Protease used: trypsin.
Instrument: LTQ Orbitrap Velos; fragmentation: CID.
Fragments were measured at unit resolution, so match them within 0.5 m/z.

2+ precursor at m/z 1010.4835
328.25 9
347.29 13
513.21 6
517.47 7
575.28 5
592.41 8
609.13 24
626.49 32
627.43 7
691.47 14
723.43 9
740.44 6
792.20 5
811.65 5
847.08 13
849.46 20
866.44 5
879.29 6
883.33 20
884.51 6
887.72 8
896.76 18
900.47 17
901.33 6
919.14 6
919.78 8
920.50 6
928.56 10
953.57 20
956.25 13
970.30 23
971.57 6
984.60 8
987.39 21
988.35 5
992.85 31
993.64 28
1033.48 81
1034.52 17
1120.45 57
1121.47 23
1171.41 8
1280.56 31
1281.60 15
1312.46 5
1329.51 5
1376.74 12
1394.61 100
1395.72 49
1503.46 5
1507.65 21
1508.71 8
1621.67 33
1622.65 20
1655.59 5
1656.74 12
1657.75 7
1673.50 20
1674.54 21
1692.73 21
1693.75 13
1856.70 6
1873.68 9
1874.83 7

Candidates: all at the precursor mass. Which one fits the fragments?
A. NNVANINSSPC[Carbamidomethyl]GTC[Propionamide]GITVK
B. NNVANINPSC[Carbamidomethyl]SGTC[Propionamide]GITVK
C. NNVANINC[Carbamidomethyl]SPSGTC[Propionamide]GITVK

Final answer: C, NNVANINC[Carbamidomethyl]SPSGTC[Propionamide]GITVK. In terms of matched b and y ions, the counts are 23 for A, 24 for B and 27 for C.

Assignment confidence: 0.90
Annotated peaks: 347.29 (y3); 691.47 (y6); 849.46 (y8); 1033.48 (y10); 1120.45 (y11); 1280.56 (y12); 1394.61 (y13); 1507.65 (y14); 1621.67 (y15); 1692.73 (y16); 847.08 (y16^2); 896.76 (y17^2); 953.57 (y18^2); 328.25 (b3); 513.21 (b5); 740.44 (b7); 900.47 (b8); 987.39 (b9); 1171.41 (b11); 1329.51 (b13); 1503.46 (b14); 1873.68 (b18); 609.13 (b6-NH3); 723.43 (b7-NH3); 883.33 (b8-NH3); 970.30 (b9-NH3); 1312.46 (b13-NH3); 1655.59 (b16-H2O); 1656.74 (b16-NH3); 1856.70 (b18-NH3); 884.51 (b8-NH3 M+1); 901.33 (b8 M+1); 988.35 (b9 M+1); 1034.52 (y10 M+1); 1121.47 (y11 M+1); 1281.60 (y12 M+1); 1395.72 (y13 M+1); 1508.71 (y14 M+1); 1622.65 (y15 M+1); 1657.75 (b16-NH3 M+1); 1693.75 (y16 M+1); 1874.83 (b18 M+1)